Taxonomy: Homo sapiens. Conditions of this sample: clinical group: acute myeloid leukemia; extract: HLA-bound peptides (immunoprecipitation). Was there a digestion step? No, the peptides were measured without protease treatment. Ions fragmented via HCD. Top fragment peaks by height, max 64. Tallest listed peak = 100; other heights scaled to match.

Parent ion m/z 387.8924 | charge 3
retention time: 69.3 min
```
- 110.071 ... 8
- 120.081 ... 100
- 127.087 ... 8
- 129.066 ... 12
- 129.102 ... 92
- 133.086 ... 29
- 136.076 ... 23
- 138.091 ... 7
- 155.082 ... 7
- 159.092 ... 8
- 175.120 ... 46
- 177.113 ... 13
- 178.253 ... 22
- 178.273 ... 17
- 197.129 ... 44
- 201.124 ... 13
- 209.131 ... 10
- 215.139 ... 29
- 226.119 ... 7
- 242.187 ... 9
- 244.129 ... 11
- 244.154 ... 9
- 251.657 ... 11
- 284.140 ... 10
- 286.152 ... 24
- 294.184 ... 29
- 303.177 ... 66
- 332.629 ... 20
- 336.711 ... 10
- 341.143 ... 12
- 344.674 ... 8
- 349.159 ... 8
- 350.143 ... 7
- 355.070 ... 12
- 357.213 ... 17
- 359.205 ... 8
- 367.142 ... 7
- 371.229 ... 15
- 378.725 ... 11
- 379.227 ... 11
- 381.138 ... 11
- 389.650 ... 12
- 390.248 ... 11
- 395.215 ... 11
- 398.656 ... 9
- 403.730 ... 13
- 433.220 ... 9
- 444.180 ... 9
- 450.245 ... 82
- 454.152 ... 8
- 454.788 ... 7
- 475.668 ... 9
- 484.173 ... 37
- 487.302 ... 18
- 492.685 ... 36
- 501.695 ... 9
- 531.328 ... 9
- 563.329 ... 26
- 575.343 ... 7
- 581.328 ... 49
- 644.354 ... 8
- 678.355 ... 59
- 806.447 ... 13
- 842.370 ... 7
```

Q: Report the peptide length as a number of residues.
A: Peptide length = 9 residues.

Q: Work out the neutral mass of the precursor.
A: The calculation (m/z − 1.00728) × 3 returns 1160.655 Da.

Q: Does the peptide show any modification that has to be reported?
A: No reportable modification.

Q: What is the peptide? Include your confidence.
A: EIIKDIFQR
Confidence in the match: very strong

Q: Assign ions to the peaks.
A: 120.08 imm(F), 175.12 y_1, 215.14 a_2, 242.19 int. IK, 244.13 int. KD, 286.15 y_2-NH3, 303.18 y_2, 357.21 int. IKD, 395.22 y_6-NH3^2+, 403.73 y_6^2+, 433.22 y_3-NH3, 450.25 y_3, 563.33 y_4, 581.33 b_5-H2O, 678.36 y_5, 806.45 y_6

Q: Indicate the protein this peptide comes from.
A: 5-formyltetrahydrofolate cyclo-ligase (MTHFS, P49914), residues 66 to 74.

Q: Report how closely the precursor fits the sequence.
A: From the calculated m/z, 387.8924, an error of 0.0 ppm follows.